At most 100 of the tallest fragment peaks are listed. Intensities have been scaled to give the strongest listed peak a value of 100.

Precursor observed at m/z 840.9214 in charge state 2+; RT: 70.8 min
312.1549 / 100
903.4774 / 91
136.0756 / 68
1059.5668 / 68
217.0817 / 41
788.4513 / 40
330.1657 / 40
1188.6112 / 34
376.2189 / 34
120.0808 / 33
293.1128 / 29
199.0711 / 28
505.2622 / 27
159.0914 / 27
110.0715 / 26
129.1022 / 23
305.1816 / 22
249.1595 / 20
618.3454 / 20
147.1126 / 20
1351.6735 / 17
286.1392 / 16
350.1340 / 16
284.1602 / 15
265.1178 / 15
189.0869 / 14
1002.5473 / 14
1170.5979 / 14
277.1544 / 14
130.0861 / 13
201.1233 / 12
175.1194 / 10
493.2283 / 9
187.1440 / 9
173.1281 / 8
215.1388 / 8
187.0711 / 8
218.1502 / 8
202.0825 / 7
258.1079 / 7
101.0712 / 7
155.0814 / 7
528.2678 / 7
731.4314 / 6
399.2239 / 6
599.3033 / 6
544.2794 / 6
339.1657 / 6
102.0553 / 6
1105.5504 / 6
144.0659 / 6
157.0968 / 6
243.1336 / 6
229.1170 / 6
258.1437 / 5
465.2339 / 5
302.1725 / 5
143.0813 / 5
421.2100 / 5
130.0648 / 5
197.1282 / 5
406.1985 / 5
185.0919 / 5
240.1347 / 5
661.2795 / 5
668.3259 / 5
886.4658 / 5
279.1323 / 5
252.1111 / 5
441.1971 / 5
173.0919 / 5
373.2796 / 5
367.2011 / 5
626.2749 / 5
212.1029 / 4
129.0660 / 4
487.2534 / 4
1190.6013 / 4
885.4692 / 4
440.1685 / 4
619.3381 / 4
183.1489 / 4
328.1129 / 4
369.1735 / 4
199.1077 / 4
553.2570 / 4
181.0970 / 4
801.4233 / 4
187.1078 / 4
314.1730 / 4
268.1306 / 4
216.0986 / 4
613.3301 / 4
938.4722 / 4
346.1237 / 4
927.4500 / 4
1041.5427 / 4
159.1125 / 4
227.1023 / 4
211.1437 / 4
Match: DTLYEGVN(+0.98)GLLEASAK 99%
Modifications: deamidation on N8 | From protein: Large ribosomal subunit protein uL1 (RpL10Ab, Q9VTP4) | Neutral mass: 1679.828 Da | Order taken from the database: D1-T2
Interpreted peaks: 312.1549: b3-18; 903.4774: y9; 136.0756: Y immonium; 1059.5668: y11; 217.0817: b2; 788.4513: y8; 330.1657: b3; 1188.6112: y12; 376.2189: y4; 293.1128: internal YE; 199.0711: b2-18; 505.2622: y5; 129.1022: y1-18; 305.1816: y3; 249.1595: internal LY-28; 618.3454: y6; 147.1126: y1; 1351.6735: y13; 286.1392: internal EGV; 350.1340: internal YEG; 265.1178: internal YE-28; 189.0869: a2; 1002.5473: y10; 1170.5979: y12-18; 277.1544: internal LY; 130.0861: y1-17; 201.1233: y2-17; 493.2283: b4; 187.1440: internal TL-28; 215.1388: internal TL; 187.0711: internal EG; 218.1502: y2; 731.4314: y7; 399.2239: internal N(+0.98)GLL; 102.0553: E immonium; 157.0968: internal GV; 243.1336: internal LE; 465.2339: a4; 302.1725: a3; 197.1282: internal TL-18; 406.1985: internal LYE; 661.2795: b6-18; 886.4658: y9-18 isotope; 487.2534: y5-18; 885.4692: y9-18; 314.1730: internal LEA; 268.1306: internal EGV-18

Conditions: The sample material stems from Drosophila melanogaster. The peptides result from digestion with trypsin. Setup: Q Exactive, HCD.